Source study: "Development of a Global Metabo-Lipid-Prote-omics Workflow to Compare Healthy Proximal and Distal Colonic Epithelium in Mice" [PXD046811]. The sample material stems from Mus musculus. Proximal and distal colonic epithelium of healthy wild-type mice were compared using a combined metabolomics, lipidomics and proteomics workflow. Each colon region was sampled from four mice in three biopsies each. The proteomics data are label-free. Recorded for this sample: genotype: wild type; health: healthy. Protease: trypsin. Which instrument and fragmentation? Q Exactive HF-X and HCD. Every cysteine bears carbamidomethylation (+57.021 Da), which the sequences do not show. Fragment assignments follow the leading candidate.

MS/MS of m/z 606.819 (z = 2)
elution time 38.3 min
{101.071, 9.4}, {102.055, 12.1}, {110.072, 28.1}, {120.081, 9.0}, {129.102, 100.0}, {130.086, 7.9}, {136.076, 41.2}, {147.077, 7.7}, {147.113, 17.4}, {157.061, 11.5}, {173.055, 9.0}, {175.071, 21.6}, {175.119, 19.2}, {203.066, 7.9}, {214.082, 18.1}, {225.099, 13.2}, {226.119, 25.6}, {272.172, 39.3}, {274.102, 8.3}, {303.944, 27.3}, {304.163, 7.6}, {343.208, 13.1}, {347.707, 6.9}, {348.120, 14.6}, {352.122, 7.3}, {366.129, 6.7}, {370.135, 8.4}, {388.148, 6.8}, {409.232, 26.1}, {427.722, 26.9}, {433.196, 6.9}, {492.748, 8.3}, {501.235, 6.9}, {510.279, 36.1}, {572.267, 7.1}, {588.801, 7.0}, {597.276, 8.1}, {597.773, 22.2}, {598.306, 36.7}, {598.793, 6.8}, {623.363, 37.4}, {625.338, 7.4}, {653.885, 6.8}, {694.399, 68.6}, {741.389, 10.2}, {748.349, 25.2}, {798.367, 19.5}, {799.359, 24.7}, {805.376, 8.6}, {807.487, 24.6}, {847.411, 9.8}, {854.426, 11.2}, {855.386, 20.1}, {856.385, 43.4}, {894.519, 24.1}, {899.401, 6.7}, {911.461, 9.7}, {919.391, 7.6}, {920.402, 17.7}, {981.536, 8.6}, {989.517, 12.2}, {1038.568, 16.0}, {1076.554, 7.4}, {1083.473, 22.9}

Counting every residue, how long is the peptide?
12 residues in total.

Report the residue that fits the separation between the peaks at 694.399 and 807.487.
Gap: 113.088 | Match: leucine or isoleucine (L/I) | Residue mass: 113.084

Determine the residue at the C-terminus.
Arginine, symbol R.

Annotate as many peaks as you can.
y6	694.399
y2	272.172
y5	623.363
precursor-NH3++	598.306
y4	510.279
imm. H	110.072
y3	409.232
y7	807.487
y8	894.519
b2	175.071
y1	175.119
b3-H2O	214.082
y10	1038.568
b2-H2O	157.061
y9	981.536
a2	147.077
b7-H2O	572.267
y6++	347.707
b6-H2O	501.235
b5-H2O	388.148

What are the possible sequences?
1. SSGSSLALTHPR, confident